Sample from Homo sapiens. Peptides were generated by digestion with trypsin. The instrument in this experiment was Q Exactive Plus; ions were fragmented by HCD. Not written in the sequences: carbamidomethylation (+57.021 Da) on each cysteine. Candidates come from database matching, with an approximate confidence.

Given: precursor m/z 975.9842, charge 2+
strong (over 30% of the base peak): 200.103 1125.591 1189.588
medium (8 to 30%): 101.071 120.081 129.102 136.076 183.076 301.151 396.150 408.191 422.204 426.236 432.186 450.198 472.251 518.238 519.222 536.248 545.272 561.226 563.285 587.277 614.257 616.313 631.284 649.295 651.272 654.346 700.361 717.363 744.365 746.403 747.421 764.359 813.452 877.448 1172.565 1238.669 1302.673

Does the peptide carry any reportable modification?
The answer is yes: oxidation on M17.

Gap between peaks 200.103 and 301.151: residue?
Peak-to-peak difference 101.048; matches threonine (T), residue mass 101.048.

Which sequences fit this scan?
AQTGSGFLPSQLLDQNM(ox)K
Estimated probability: 99%
Other candidates: none

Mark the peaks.
Imm-Q 101.071, Imm-F 120.081, y1-H2O 129.102, b2-NH3 183.076, b2 200.103, b3 301.151, y3 408.191, internal LPSQ 426.236, y4-CH4SO 472.251, y4-H2O 518.238, y4-NH3 519.222, y4 536.248, y5-CH4SO 587.277, b7-H2O 631.284, b7 649.295, y5 651.272, internal PSQLLD 654.346, y6-CH4SO 700.361, b8-H2O 744.365, y6 764.359, y7-CH4SO 813.452, y7 877.448, y10-CH4SO 1125.591, y10-NH3 1172.565, y10 1189.588, y11-CH4SO 1238.669, y11 1302.673

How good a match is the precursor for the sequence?
The calculated m/z equals 975.9831; accordingly, the error equals +1.1 ppm.

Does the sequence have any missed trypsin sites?
The peptide contains none.

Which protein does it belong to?
Islet cell autoantigen 1 (ICA1, Q05084), residues 419 to 436.

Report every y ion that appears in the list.
y3, y4, y5, y6, y7, y10 and y11.